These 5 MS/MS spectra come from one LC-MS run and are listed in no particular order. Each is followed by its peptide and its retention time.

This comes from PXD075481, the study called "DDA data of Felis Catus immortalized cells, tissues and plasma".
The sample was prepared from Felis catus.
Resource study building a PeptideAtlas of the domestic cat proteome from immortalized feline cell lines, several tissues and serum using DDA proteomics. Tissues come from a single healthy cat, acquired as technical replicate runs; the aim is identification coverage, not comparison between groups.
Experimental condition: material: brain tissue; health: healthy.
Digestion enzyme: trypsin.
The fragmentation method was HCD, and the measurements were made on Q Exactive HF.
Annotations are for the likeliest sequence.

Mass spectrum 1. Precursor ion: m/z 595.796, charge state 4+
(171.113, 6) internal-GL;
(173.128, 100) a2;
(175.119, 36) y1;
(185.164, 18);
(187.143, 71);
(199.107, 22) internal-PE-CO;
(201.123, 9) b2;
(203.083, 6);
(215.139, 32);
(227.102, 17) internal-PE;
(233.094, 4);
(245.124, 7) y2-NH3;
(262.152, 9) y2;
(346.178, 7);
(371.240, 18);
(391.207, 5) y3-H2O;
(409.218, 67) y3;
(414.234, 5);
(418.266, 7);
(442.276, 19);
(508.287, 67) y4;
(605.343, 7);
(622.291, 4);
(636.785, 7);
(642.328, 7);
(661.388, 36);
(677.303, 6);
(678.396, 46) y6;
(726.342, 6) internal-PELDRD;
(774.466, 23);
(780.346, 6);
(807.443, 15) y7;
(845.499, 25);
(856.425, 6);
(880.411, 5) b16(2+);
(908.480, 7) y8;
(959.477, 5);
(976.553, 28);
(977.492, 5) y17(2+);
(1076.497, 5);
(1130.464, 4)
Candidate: SLPELDRDKSDSETEGLVFSR, 0.99
Elution time: 69.7 minutes

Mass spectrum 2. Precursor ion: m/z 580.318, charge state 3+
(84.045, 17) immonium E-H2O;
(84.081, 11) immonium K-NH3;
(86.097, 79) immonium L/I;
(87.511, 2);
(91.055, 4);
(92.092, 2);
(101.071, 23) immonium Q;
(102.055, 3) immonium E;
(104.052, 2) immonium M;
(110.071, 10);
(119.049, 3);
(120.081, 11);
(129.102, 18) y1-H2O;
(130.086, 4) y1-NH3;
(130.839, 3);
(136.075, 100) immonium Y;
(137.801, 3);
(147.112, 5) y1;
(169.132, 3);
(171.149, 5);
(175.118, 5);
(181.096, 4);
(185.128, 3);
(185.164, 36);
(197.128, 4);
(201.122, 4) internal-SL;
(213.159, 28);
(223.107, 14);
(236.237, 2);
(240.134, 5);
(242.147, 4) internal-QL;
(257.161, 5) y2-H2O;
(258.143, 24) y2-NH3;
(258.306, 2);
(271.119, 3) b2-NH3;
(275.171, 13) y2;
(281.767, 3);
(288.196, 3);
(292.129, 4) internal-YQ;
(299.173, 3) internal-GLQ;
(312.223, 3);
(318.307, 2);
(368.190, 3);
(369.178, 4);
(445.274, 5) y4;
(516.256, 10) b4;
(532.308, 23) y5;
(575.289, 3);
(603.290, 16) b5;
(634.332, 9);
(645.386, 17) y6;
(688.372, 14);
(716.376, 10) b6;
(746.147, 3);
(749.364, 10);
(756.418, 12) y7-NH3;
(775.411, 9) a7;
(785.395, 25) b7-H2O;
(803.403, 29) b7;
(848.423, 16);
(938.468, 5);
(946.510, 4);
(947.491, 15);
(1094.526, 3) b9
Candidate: MRVESLSYQLSGLQK, 0.90
Elution time: 71.2 minutes

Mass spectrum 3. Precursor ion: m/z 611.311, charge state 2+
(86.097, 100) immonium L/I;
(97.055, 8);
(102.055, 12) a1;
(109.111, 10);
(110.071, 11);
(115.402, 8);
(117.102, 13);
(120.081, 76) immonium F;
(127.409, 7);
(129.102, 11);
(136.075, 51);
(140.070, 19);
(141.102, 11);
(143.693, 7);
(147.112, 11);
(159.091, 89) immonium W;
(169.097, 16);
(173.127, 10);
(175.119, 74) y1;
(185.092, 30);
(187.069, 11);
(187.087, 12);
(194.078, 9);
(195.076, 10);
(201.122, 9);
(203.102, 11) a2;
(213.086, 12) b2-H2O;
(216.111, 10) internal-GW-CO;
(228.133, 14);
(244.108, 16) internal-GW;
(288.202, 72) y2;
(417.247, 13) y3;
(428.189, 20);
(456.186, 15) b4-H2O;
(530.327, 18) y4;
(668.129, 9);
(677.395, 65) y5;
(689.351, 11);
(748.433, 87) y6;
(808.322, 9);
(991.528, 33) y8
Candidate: ETGWAFLELR, 0.99
Elution time: 103.0 minutes

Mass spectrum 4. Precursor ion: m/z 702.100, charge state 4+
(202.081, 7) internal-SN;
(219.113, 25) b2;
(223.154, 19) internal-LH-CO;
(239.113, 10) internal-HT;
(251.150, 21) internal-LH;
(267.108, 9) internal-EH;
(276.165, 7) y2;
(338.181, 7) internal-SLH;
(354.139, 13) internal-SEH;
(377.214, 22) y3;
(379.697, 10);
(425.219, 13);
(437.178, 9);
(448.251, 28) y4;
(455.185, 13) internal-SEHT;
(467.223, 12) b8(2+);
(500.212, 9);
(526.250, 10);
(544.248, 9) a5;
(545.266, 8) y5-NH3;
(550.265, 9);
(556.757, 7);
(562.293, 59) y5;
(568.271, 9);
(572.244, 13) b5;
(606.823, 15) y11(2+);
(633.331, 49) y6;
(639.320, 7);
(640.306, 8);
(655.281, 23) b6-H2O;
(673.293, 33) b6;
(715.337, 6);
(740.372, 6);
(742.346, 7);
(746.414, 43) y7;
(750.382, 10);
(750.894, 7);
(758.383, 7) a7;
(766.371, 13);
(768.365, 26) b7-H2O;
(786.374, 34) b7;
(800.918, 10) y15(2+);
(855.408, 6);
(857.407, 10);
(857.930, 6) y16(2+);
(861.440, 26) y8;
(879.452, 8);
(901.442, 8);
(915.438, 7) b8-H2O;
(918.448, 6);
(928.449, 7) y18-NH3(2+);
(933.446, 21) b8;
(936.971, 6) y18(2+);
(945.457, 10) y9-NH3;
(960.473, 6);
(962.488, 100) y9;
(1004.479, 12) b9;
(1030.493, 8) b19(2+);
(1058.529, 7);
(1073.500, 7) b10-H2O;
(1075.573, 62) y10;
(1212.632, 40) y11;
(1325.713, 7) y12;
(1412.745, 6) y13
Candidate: FASEHTIFASNTSSLHITDIANATTR, 0.99
Elution time: 82.8 minutes

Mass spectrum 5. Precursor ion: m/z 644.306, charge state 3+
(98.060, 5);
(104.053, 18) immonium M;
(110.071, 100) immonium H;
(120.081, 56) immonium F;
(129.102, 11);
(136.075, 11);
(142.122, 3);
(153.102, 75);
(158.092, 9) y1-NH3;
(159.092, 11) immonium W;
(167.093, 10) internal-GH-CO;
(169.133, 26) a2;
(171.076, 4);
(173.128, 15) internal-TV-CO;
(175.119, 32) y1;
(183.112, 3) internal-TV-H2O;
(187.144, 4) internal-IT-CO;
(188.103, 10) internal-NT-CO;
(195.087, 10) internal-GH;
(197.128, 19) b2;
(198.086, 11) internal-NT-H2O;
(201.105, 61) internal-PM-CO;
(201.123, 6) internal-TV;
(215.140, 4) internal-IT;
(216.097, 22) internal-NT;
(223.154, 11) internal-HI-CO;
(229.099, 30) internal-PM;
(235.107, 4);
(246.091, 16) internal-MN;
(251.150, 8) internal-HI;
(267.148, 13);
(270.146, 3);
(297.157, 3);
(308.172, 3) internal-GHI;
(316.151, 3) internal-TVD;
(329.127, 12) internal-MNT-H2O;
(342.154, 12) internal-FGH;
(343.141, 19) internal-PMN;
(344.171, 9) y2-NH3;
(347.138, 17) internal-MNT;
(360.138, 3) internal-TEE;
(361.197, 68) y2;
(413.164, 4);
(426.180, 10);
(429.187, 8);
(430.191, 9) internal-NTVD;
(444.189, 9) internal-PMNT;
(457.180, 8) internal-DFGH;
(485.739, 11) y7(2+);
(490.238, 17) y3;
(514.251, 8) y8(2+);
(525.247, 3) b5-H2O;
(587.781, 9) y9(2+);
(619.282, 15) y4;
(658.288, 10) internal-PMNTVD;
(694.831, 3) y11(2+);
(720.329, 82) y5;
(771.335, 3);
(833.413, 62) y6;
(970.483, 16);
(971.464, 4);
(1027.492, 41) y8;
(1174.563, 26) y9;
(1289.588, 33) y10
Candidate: VPMNTVDFGHITEEWR, 0.99
Elution time: 90.2 minutes